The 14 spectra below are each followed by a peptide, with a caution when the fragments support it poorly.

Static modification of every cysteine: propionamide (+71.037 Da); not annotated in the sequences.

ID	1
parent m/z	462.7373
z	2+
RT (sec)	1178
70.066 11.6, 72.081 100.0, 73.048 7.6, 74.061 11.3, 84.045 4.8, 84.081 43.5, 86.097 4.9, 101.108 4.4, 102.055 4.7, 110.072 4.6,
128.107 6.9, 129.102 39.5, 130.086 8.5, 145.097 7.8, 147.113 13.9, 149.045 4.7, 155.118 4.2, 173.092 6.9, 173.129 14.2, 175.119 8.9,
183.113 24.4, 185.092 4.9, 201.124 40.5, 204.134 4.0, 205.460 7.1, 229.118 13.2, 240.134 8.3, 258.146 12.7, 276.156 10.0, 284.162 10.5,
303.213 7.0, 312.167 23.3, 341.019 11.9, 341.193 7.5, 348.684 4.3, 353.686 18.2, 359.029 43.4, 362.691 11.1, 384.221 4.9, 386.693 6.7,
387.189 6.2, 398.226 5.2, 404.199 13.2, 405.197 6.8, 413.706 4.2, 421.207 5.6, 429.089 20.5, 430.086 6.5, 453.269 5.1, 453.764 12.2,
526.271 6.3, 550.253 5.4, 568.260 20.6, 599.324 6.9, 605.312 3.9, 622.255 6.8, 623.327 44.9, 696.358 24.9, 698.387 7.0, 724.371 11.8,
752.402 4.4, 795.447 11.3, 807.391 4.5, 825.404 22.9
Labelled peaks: {"y1": 147.11, "y2": 276.16, "y3": 405.20, "y4": 568.26, "y5": 696.36, "y5²⁺": 348.68, "y6": 825.40, "b2": 229.12, "y1-H2O": 129.10, "y1-NH3": 130.09, "y2-H2O": 258.15, "y3-H2O": 387.19, "y4-H2O": 550.25, "y6-H2O": 807.39, "y6-H2O²⁺": 404.20, "a2": 201.12, "int EKY": 421.21, "immonium V": 72.08, "immonium E-H2O": 84.05, "immonium K-NH3": 84.08, "immonium K": 101.11, "immonium E": 102.06}
Best hit: VEKYEEK
Confidence: high, 99%
Close rivals: none in contention
Modifications: none; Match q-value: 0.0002; Protein match: Bridging integrator 3 (BIN3, Q9NQY0)

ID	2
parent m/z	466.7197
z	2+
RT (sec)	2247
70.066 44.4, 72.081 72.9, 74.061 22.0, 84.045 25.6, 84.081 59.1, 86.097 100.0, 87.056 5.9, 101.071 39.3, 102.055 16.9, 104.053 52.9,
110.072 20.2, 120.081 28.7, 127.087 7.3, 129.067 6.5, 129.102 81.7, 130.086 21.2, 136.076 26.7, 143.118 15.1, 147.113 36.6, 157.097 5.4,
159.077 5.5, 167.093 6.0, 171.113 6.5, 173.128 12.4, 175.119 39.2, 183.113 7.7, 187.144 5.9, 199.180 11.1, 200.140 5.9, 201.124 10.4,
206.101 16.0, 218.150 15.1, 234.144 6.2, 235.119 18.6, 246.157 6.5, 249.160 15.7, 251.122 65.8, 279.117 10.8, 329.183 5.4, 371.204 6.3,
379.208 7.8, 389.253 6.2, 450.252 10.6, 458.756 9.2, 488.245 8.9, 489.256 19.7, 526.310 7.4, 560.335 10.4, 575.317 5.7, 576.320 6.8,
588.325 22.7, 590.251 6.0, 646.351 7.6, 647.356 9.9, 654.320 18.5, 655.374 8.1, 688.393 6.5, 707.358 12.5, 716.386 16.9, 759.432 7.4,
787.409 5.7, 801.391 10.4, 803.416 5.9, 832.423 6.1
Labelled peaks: {"y1": 147.11, "y2": 234.14, "y3": 371.20, "y6": 654.32, "y7": 801.39, "b2": 279.12, "y1-H2O": 129.10, "y1-NH3": 130.09, "y4-H2O": 450.25, "a2": 251.12, "immonium P": 70.07, "immonium K-NH3": 84.08, "immonium M": 104.05, "immonium H": 110.07, "immonium F": 120.08}
Best hit: MFADPHSK
Confidence: high, 99%
Close rivals: none in contention
Modifications: none; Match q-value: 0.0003; Protein match: CLIP-associating protein 1 (CLASP1, Q7Z460)

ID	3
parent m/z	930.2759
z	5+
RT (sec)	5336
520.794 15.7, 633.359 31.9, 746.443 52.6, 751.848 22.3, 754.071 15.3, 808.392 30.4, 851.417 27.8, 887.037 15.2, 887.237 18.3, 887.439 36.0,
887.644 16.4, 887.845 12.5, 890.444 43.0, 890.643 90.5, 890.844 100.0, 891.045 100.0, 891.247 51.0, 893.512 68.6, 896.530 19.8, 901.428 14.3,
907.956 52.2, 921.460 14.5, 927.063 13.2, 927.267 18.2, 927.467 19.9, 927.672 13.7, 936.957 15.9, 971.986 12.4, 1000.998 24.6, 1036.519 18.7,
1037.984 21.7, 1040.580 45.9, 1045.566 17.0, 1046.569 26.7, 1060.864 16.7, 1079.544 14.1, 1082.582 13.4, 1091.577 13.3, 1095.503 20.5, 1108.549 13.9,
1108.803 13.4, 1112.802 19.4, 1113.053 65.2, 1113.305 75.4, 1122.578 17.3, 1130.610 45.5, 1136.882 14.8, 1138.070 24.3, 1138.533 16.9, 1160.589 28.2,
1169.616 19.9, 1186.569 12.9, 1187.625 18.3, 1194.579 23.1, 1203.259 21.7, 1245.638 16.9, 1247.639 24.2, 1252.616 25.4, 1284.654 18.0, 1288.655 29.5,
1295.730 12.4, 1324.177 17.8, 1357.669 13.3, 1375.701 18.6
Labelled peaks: {"y5": 633.36, "y6": 746.44, "y7": 893.51, "y8": 1040.58, "y8²⁺": 520.79, "y9": 1169.62, "y10": 1284.65, "y19²⁺": 1130.61, "y19³⁺": 754.07, "y20²⁺": 1187.63, "y22²⁺": 1288.66, "y23²⁺": 1324.18, "y38⁵⁺": 890.44, "b15²⁺": 851.42, "b16²⁺": 907.96, "b17²⁺": 1001.00, "b18²⁺": 1036.52, "b21²⁺": 1194.58, "b32³⁺": 1203.26, "y38⁵⁺+i": 890.64, "y38⁵⁺+2i": 890.84, "y38⁵⁺+3i": 891.05}
Best hit: AKPGPQDTVERPFYDLWASDNPLDRPLVGQDEFFLEQTKK
Confidence: fairly high, 90%
Close rivals: none in contention
Modifications: none; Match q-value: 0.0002; Protein match: Ribosome biogenesis protein NOP53 (NOP53, Q9NZM5)

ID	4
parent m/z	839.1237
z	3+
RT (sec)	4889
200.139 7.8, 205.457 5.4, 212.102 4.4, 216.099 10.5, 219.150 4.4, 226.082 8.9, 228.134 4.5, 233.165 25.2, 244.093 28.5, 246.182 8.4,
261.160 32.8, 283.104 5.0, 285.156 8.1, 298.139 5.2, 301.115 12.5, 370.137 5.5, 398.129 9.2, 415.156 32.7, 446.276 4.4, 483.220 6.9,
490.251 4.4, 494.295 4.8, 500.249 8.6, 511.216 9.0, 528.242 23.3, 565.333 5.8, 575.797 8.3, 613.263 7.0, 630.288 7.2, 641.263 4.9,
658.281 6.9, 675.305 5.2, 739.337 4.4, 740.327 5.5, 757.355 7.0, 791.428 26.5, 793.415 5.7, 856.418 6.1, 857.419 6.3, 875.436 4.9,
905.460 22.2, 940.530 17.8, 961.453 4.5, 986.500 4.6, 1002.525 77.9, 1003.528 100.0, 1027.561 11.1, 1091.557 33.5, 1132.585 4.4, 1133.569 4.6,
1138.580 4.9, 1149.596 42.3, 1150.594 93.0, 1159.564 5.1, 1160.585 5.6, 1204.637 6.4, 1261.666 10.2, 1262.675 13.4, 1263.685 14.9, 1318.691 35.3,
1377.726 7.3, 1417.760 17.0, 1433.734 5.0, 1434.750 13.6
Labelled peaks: {"y8": 940.53, "y9": 1027.56, "b10": 1150.59, "b10²⁺": 575.80, "y10-NH3": 1138.58, "b8-NH3": 905.46, "b10-H2O": 1132.59, "b10-NH3": 1133.57}
Best hit: HLQTITLDNNPLQSPPAQICIK
Confidence: low, 60%
Close rivals: none in contention

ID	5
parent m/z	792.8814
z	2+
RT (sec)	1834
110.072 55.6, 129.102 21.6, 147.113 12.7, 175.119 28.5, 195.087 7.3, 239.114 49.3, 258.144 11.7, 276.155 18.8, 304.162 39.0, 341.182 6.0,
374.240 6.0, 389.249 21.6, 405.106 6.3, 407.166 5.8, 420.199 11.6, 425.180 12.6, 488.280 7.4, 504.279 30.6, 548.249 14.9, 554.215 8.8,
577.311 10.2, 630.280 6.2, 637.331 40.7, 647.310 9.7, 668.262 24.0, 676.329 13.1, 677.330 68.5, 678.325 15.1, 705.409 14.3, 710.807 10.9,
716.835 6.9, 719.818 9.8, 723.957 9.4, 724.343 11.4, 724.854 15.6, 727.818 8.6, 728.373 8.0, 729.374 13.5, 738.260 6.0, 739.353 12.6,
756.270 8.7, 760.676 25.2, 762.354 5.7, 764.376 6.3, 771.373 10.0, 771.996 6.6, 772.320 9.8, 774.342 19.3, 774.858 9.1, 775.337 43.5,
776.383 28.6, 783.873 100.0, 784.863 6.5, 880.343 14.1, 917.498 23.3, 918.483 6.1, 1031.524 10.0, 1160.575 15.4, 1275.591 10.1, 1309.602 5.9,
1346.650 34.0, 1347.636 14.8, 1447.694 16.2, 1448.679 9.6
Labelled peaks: {"y1": 147.11, "y2": 276.16, "y5": 577.31, "y6": 705.41, "y8": 917.50, "y9": 1031.52, "y10": 1160.58, "y11": 1275.59, "y12": 1346.65, "y13": 1447.69, "y13²⁺": 724.34, "b2": 239.11, "b4": 425.18, "b5": 554.22, "b6": 668.26, "b8": 880.34, "b10²⁺": 548.25, "b12": 1309.60, "b13²⁺": 719.82, "y1-H2O": 129.10, "y2-H2O": 258.14, "b4-H2O": 407.17, "b13-H2O²⁺": 710.81, "precursor-H2O²⁺": 783.87, "int PDK": 341.18, "immonium H": 110.07}
Best hit: HTADENPDKSTLEK
Confidence: high, 99%
Close rivals: none in contention
Modifications: none; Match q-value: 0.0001; Protein match: Protein ECT2 (ECT2, Q9H8V3)

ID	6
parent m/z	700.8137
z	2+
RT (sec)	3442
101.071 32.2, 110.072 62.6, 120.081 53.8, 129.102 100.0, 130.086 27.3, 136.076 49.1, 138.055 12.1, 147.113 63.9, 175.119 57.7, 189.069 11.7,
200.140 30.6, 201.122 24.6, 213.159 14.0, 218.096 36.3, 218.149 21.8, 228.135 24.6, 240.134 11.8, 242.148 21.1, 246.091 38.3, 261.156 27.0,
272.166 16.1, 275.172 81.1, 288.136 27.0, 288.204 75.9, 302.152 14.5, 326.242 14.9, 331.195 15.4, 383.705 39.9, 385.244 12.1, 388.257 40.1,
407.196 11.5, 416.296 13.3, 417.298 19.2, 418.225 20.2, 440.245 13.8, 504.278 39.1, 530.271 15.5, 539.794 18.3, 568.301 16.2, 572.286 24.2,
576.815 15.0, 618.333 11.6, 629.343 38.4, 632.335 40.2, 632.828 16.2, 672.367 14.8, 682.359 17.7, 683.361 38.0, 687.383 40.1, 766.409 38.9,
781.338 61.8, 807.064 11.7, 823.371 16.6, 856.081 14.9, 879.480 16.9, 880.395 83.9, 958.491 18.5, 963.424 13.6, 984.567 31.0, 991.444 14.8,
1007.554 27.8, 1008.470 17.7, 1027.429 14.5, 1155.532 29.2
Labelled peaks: {"y1": 147.11, "y3": 407.20, "y7": 781.34, "y8": 880.40, "y9": 1008.47, "y10": 1155.53, "b2": 246.09, "y1-H2O": 129.10, "y1-NH3": 130.09, "y9-NH3": 991.44, "a2": 218.10, "immonium Q": 101.07, "immonium F": 120.08}
Best hit: ACFQVGTSEEMK
Confidence: high, 99%
Close rivals: none in contention
Modifications: only the fixed ones; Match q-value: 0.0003; Protein match: Nuclear pore complex protein Nup214 (NUP214, P35658)

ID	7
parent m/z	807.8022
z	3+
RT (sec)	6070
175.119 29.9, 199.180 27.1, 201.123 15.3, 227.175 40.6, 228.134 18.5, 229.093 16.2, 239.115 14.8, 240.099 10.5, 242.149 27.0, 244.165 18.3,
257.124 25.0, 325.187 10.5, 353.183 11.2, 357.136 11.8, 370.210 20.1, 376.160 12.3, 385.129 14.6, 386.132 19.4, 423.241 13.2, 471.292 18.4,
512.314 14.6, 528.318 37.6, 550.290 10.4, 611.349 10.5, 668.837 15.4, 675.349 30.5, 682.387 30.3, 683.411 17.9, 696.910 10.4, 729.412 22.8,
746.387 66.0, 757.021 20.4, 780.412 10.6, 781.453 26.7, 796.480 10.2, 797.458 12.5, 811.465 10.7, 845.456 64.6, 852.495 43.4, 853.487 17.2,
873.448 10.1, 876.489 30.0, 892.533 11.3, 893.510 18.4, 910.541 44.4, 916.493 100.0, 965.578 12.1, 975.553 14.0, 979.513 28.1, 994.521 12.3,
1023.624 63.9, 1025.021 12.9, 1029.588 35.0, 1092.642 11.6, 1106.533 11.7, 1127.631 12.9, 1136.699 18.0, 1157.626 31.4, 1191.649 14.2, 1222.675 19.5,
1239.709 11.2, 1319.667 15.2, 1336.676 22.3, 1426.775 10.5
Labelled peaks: {"y4": 471.29, "y5": 528.32, "y6": 675.35, "y7": 746.39, "y8": 845.46, "y9": 916.49, "y10": 1029.59, "y11": 1157.63, "b2": 227.18, "b6": 683.41, "b7": 796.48, "b8": 910.54, "b9": 1023.62, "b10": 1136.70, "y6-CH4SO": 611.35, "y7-CH4SO": 682.39, "y8-CH4SO": 781.45, "y9-CH4SO": 852.50, "y10-CH4SO": 965.58, "y18-H2O²⁺": 975.55, "b8-H2O": 892.53, "b8-NH3": 893.51, "a2": 199.18, "int VQ": 228.13, "int LQ": 242.15, "int QQ": 257.12, "int PNI": 325.19, "int LQQ": 370.21}
Best hit: ILVQQTLNILQQLAVAM[+15.9949]GPNIK
Confidence: high, 99%
Close rivals: none in contention
Modifications: oxidation on M17; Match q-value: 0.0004; Protein match: Cytoskeleton-associated protein 5 (CKAP5, Q14008)

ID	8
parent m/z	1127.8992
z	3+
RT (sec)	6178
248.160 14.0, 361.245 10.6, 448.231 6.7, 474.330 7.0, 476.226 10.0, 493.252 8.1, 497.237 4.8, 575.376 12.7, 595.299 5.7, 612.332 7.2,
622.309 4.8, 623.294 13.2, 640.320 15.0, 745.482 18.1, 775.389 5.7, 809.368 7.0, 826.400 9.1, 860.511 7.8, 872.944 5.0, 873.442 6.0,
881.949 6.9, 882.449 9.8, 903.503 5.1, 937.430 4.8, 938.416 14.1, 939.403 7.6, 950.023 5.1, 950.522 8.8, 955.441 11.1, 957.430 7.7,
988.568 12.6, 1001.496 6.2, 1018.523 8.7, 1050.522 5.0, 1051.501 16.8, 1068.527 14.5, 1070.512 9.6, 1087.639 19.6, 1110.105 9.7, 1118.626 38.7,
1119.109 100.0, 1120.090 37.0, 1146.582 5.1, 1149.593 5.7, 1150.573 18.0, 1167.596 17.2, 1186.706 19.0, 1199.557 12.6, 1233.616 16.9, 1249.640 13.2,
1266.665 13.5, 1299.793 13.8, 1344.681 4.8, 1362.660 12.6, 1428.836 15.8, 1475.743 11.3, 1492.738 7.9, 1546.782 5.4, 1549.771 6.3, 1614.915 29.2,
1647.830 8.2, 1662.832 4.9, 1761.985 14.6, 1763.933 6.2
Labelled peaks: {"y7": 903.50, "y8": 1018.52, "y9": 1146.58, "y10": 1233.62, "y11": 1362.66, "y12": 1475.74, "y13": 1546.78, "y14": 1647.83, "b9": 957.43, "b10": 1070.51, "b11": 1199.56, "y8-NH3": 1001.50}
Best hit: DQGSQLQEALEPDPLLTALESQDCVEQLLK
Confidence: fairly high, 90%
Close rivals: none in contention
Modifications: only the fixed ones; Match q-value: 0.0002; Protein match: Serine/threonine-protein phosphatase 6 regulatory subunit 2 (PPP6R2, O75170)

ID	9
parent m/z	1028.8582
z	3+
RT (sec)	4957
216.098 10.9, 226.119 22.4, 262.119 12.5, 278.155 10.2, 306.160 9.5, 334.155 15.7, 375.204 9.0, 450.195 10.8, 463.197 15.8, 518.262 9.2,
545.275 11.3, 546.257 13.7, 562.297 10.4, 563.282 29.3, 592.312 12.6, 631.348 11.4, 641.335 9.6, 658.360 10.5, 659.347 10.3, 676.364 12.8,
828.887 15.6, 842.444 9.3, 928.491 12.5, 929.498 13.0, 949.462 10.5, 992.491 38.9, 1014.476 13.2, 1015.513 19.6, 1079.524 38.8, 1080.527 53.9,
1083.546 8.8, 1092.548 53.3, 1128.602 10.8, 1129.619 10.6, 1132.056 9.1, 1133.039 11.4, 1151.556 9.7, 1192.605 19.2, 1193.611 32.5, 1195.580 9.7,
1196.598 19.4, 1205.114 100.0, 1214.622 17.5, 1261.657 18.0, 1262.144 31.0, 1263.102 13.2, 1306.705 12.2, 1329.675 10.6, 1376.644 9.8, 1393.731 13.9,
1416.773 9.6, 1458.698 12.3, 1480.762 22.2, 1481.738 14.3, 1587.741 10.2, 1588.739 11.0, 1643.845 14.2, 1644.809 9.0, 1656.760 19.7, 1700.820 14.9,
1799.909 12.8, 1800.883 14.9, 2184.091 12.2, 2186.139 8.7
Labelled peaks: {"y5": 592.31, "y8": 949.46, "y10": 1214.62, "y12": 1458.70, "y13": 1587.74, "y14": 1700.82, "y15": 1799.91, "y19": 2184.09, "y19²⁺": 1092.55, "y21²⁺": 1205.11, "y22²⁺": 1261.66, "b4": 450.20, "b5": 563.28, "b6": 676.36, "y10-H2O": 1196.60, "y19-H2O²⁺": 1083.55, "b5-H2O": 545.28, "b5-NH3": 546.26, "b6-H2O": 658.36, "b6-NH3": 659.35, "int FNL": 375.20, "y13+i": 1588.74}
Best hit: TSFNLLPQPSSIVLEEDHKVEESCAIK
Confidence: fairly high, 90%
Close rivals: none in contention
Modifications: only the fixed ones; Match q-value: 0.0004; Protein match: Zinc finger CCHC domain-containing protein 8 (ZCCHC8, Q6NZY4)

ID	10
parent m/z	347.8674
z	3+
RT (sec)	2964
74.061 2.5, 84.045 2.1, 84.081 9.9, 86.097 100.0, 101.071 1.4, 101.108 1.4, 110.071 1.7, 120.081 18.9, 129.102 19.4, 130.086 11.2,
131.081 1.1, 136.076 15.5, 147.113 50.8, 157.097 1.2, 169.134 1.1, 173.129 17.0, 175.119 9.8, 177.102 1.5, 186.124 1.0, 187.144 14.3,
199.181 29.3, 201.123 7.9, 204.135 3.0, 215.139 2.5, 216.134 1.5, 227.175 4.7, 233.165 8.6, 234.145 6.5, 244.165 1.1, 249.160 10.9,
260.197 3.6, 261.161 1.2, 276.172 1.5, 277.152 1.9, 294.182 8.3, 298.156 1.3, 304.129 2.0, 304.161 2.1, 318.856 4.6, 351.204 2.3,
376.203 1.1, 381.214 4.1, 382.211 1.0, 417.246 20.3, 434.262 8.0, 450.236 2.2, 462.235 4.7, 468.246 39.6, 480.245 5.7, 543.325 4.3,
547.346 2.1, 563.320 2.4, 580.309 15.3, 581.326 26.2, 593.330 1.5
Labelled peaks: {"y1": 175.12, "y5": 543.33, "y8³⁺": 318.86, "y3-H2O²⁺": 186.12, "a2": 157.10, "immonium T": 74.06, "immonium K-NH3": 84.08, "immonium L/I": 86.10, "immonium K": 101.11}
Best hit: SPWKPGTLR
Confidence: medium, 80%
Close rivals: none in contention

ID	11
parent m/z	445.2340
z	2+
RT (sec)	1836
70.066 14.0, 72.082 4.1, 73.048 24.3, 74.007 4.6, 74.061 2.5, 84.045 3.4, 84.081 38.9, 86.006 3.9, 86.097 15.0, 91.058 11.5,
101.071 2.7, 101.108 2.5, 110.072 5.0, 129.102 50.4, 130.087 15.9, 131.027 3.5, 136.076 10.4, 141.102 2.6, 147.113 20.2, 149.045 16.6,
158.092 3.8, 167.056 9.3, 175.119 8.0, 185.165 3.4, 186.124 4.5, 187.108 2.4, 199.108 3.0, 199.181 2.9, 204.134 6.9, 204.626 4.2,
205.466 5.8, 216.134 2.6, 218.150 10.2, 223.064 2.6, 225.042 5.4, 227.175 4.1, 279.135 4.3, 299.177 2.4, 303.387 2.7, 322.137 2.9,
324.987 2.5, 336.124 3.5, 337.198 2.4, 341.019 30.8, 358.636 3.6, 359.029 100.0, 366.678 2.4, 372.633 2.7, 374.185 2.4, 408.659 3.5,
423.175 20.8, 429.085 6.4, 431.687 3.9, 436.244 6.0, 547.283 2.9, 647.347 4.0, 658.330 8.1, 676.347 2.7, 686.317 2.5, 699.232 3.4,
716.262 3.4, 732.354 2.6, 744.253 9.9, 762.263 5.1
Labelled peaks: {"y1": 147.11, "y2": 204.13, "y6": 647.35, "y1-H2O": 129.10, "y1-NH3": 130.09, "y2-H2O": 186.12, "y2-NH3": 187.11, "immonium E-H2O": 84.05, "immonium K-NH3": 84.08, "immonium L/I": 86.10, "immonium K": 101.11}
Best hit: EIDKAEGK
Confidence: very low, 20%
Close rivals: KDEADLAK (very low, 10%)
More than one peptide fits the precursor and some of the fragments.

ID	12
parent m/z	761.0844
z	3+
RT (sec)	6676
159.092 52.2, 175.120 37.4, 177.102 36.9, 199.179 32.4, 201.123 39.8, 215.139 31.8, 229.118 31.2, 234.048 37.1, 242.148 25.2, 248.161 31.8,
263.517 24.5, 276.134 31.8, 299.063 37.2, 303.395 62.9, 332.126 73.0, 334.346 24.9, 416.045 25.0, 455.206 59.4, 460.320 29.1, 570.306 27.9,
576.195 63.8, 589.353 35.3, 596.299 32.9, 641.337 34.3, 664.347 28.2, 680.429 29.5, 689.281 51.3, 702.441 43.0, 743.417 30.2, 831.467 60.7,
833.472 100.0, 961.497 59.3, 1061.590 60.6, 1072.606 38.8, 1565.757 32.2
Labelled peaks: nothing assigned
Best hit: no confident match

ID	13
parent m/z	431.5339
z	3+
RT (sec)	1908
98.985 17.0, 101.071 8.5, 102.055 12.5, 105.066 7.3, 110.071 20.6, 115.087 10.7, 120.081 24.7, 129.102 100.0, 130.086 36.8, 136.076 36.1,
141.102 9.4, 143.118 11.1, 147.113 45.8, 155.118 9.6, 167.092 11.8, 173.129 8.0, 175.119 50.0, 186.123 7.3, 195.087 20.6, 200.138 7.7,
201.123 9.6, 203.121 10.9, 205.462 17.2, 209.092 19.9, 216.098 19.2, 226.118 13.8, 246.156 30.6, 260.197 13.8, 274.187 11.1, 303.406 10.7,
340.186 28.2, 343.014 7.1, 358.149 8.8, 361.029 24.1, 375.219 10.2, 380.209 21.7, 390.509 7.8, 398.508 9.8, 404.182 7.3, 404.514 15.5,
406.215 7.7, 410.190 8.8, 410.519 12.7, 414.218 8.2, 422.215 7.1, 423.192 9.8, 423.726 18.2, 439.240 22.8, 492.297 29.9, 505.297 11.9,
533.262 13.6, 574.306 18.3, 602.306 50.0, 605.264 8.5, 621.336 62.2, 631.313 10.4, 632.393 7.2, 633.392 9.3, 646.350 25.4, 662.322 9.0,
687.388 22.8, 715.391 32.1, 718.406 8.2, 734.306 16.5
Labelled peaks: nothing assigned
Best hit: unknown

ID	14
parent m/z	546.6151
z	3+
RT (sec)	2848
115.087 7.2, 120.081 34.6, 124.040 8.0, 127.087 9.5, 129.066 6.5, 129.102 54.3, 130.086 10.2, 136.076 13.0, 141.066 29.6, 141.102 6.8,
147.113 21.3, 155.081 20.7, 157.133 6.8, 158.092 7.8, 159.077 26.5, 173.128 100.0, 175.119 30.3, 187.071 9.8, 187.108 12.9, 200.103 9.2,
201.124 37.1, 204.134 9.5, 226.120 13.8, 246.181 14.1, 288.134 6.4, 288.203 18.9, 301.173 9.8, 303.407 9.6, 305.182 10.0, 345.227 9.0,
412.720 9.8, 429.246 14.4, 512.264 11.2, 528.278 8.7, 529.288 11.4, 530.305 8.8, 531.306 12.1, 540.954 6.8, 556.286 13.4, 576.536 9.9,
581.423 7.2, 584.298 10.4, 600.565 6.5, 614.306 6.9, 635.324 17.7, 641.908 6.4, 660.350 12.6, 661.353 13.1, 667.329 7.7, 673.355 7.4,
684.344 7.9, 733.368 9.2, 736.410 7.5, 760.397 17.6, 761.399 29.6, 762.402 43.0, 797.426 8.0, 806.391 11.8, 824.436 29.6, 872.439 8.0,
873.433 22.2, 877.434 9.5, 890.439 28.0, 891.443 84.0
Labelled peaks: {"y1": 147.11, "y6": 556.29, "y7": 684.34, "y8": 797.43, "y10²⁺": 512.26, "y12²⁺": 584.30, "b2": 129.07, "b3": 200.10, "y1-H2O": 129.10, "y1-NH3": 130.09}
Best hit: AGAISASGPELQGAGHSK
Confidence: fairly high, 90%
Close rivals: none in contention
Modifications: none; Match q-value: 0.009; Protein match: Neuroblast differentiation-associated protein AHNAK (AHNAK, Q09666)

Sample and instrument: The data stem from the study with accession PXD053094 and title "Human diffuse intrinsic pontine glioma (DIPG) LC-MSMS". Taxon: Homo sapiens. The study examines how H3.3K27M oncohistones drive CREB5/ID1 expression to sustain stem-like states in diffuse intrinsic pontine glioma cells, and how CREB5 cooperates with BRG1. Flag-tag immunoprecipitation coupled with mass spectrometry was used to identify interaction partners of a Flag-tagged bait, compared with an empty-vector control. Recorded for this sample: material: anti-Flag immunoprecipitate from whole-cell lysate; extract: Flag affinity pull-down, SDS-PAGE gel bands. The proteins had been digested by trypsin. How were the spectra acquired? On Q Exactive HF, using HCD.